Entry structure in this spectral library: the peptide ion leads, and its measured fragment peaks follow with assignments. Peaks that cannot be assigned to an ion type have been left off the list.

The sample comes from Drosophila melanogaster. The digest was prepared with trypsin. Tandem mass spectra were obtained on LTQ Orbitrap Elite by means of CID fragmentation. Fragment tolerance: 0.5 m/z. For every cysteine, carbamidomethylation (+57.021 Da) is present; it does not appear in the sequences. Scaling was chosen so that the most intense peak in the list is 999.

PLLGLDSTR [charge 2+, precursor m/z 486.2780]
183.2	276	a2
211.2	261	b2
324.4	102	b3
345.4	25	y3-H2O
363.4	137	y3 or b4-H2O
609.5	26	b6
648.4	704	y6
649.5	80	y6 iso1
761.6	999	y7
762.5	153	y7 iso1
874.7	102	y8
875.8	32	y8 iso1
Probability correct: 0.99